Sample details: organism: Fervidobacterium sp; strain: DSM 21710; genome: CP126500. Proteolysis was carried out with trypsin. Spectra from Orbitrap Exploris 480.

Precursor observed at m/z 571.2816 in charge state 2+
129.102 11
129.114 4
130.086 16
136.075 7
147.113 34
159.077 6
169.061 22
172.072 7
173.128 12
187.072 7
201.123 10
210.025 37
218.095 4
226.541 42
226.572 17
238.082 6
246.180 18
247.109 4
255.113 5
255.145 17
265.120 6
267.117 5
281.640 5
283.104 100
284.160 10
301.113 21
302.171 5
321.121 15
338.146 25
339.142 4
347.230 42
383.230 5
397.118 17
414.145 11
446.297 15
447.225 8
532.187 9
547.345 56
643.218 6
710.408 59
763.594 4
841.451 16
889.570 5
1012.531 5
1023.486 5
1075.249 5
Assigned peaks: 129.102 y1-H2O | 130.086 y1-NH3 | 136.075 imm. Y | 147.113 y1 | 159.077 a2 | 169.061 b2-H2O | 172.072 int. GN | 173.128 int. TV-CO | 187.072 b2 | 201.123 int. TV | 246.180 y2 | 247.109 int. YT-H2O | 265.120 int. YT | 283.104 b3-H2O | 284.160 int. TVT-H2O | 301.113 b3 | 302.171 int. TVT | 347.230 y3 | 414.145 b4-H2O | 446.297 y4 | 547.345 y5 | 710.408 y6 | 841.451 y7 | 1012.531 y9
Best hit: EGNMYTVTVK
Certainty: 0.99
Other possibilities: none found
Modified residues: none | Formula: C49H80N12O17S | Share of listed intensity explained: 67% | Bonds covered: 9 of 9 | Measured neutral mass: 1140.549 Da